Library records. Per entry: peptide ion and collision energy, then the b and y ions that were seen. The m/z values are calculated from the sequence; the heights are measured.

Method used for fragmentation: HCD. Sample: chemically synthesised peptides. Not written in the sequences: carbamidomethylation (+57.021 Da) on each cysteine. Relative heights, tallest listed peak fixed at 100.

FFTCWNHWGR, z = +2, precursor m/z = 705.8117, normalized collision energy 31
175.119(50) = y1
232.140(44) = y2
295.144(60) = b2
418.220(67) = y3
508.219(28) = y7^2+
555.279(54) = y4
558.743(79) = y8^2+
632.277(44) = y9^2+
669.322(66) = y5
855.401(76) = y6
1015.432(60) = y7
1116.479(100) = y8

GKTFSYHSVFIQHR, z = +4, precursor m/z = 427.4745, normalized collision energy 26
156.593(5) = y2^2+
175.119(18) = y1
186.124(32) = b2
220.622(5) = y3^2+
277.164(5) = y4^2+
287.171(4) = b3
312.178(48) = y2
341.854(10) = y8^3+
350.698(14) = y5^2+
396.209(2) = y9^3+
400.232(3) = y6^2+
411.201(7) = b7^2+
423.221(100) = b11^3+
425.219(10) = y10^3+
434.240(3) = b4
440.236(64) = y3
443.748(20) = y7^2+
454.717(10) = b8^2+
474.242(18) = y11^3+
504.251(23) = b9^2+
507.925(34) = y12^3+
512.278(34) = y8^2+
521.272(7) = b5
553.320(18) = y4
577.785(31) = b10^2+
593.809(11) = y9^2+
634.327(9) = b11^2+
637.325(71) = y10^2+
684.335(3) = b6
700.389(20) = y5
710.860(14) = y11^2+
799.457(5) = y6
886.489(9) = y7

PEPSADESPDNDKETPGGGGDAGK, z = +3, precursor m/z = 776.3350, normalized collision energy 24
204.134(1) = y2
227.103(48) = b2
275.171(4) = y3
358.172(5) = y9^2+
537.265(3) = y12^2+
597.251(2) = b6
651.800(3) = y14^2+
715.337(14) = y9
726.294(2) = b7
757.840(8) = y16^2+
801.356(5) = y17^2+
806.834(5) = b15^2+
813.326(2) = b8
816.385(5) = y10
865.877(5) = y18^2+
923.390(7) = y19^2+
945.427(2) = y11
958.909(7) = y20^2+
1002.425(7) = y21^2+
1050.951(100) = y22^2+
1115.473(3) = y23^2+
1254.476(2) = b12

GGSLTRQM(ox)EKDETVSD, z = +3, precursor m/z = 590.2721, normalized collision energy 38
115.050(4) = b2
134.045(65) = y1
202.082(11) = b3
221.077(100) = y2
315.166(3) = b4
320.145(1) = y3
416.214(3) = b5
488.729(2) = b9^2+
552.777(2) = b10^2+
572.315(12) = b6
610.290(15) = b11^2+
674.812(10) = b12^2+
700.374(8) = b7
725.336(7) = b13^2+
847.409(7) = b8
976.452(14) = b9
1104.547(3) = b10
1219.574(3) = b11

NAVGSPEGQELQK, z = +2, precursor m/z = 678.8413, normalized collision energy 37
147.113(8) = y1
186.087(100) = b2
275.171(9) = y2
285.156(55) = b3
342.177(4) = b4
388.255(15) = y3
429.209(4) = b5
464.740(28) = y8^2+
517.298(17) = y4
645.357(3) = y5
655.305(2) = b7
702.378(37) = y6
831.421(12) = y7
928.473(78) = y8
1015.505(16) = y9
1072.527(57) = y10
1082.511(2) = b11
1171.595(9) = y11

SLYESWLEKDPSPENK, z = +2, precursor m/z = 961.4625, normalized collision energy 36
147.113(7) = y1
201.123(31) = b2
261.156(41) = y2
364.187(19) = b3
390.198(5) = y3
457.733(1) = y8^2+
487.251(85) = y4
493.229(9) = b4
574.283(13) = y5
580.261(6) = b5
626.298(1) = b10^2+
671.336(100) = y6
715.352(2) = y12^2+
766.341(4) = b6
779.873(1) = y13^2+
786.363(14) = y7
861.404(6) = y14^2+
879.425(4) = b7
888.410(5) = b15^2+
914.458(15) = y8
1008.467(2) = b8
1043.500(17) = y9
1156.584(14) = y10
1251.589(9) = b10
1342.664(6) = y11
1429.696(6) = y12
1435.674(1) = b12
1558.738(2) = y13

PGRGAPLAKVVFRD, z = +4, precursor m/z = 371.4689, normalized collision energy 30
155.081(1) = b2
156.095(1) = b3^2+
184.606(1) = b4^2+
220.124(21) = b5^2+
255.154(3) = y6^3+
268.651(43) = b6^2+
283.508(1) = b9^3+
290.146(4) = y2
316.527(12) = y8^3+
316.531(12) = b10^3+
318.179(1) = y5^2+
325.193(12) = b7^2+
348.878(3) = y9^3+
349.554(1) = b11^3+
360.711(7) = b8^2+
368.204(2) = b4
382.227(5) = y6^2+
417.745(3) = y7^2+
424.759(3) = b9^2+
437.214(60) = y3
439.241(31) = b5
462.605(11) = y13^3+
474.287(7) = y8^2+
474.293(7) = b10^2+
522.814(2) = y9^2+
536.283(100) = y4
635.351(50) = y5
649.378(27) = b7
675.412(1) = b13^2+
720.415(26) = b8
763.446(5) = y6
834.483(5) = y7
848.510(1) = b9
947.567(1) = y8